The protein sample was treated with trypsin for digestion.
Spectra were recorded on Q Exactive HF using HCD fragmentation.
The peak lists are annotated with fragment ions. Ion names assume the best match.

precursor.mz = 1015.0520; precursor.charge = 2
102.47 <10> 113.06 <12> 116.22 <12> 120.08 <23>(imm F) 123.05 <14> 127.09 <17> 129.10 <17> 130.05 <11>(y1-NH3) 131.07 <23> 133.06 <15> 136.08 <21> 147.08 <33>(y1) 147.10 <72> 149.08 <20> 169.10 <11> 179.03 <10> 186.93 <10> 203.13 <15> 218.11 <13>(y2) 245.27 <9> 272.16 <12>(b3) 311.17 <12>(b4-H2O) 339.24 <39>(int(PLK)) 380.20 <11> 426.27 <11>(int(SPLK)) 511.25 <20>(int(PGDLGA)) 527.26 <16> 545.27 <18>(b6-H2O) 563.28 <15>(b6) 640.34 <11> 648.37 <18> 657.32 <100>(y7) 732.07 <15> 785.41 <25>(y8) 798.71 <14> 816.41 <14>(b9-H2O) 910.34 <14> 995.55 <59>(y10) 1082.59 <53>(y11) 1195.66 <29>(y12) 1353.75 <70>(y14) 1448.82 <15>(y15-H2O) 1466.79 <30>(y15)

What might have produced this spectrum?
SAIGSFLGTLSPLKPGDLGAQ
Estimated confidence: near certain, 99%